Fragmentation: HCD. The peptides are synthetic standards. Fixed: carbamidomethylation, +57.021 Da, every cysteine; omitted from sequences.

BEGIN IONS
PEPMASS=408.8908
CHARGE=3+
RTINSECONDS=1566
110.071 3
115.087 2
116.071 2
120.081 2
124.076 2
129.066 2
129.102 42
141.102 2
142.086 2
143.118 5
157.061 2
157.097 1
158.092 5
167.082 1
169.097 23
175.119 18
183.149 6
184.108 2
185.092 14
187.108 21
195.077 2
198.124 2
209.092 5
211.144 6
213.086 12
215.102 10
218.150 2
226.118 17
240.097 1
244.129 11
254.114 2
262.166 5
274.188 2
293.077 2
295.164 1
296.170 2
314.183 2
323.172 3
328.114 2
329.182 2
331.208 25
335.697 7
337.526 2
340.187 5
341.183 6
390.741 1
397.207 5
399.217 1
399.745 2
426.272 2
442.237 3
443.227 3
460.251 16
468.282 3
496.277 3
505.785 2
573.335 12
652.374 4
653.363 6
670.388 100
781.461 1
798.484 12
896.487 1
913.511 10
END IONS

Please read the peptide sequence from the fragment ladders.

The precursor m/z of 408.8908 at charge 3+ translates to a neutral mass of 1223.651 Da.

The y ions, taken from the C-terminus, build up from water plus a proton (19.018):
y1 175.119: +156.101 = R
y2 274.188: +99.069 = V
y3 331.208: +57.020 = G
y4 460.251: +129.043 = E
y5 573.335: +113.084 = L/I
y6 670.388: +97.053 = P
y7 798.484: +128.096 = K
y8 913.511: +115.027 = D
Last y ion to whole peptide (MH+): 311.15 = a gap of unknown composition

Reading, N- to C-terminus: (311.15 Da)DKPLEGVR (unresolved stretches are given as masses). Read L as L or I.

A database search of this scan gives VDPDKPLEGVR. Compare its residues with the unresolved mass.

311.15: VDP, 311.148 by calculation
Peptide mass: 1223.651 Da (calculated).

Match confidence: almost certain, 99%
Matched peaks: 129.102 (internal GV-CO), 157.097 (internal GV), 158.092 (y(1)-NH3+), 175.119 (y(1)+), 183.149 (internal PL-CO), 185.092 (internal DP-CO), 187.108 (a(2)+), 211.144 (internal PL), 213.086 (internal DP), 215.102 (b(2)+), 244.129 (internal DK), 274.188 (y(2)+), 314.183 (y(3)-NH3+), 328.114 (internal DPD), 331.208 (y(3)+), 335.697 (y(6)++), 337.526 (y(9)+++), 340.187 (internal PLE), 341.183 (internal PDK), 390.741 (y(7)-H2O++), 397.207 (internal PLEG), 399.745 (y(7)++), 442.237 (y(4)-H2O+), 443.227 (y(4)-NH3+), 460.251 (y(4)+), 468.282 (internal KPLE), 496.277 (internal PLEGV), 505.785 (y(9)++), 573.335 (y(5)+), 652.374 (y(6)-H2O+), 653.363 (y(6)-NH3+), 670.388 (y(6)+), 781.461 (y(7)-NH3+), 798.484 (y(7)+), 896.487 (y(8)-NH3+), 913.511 (y(8)+)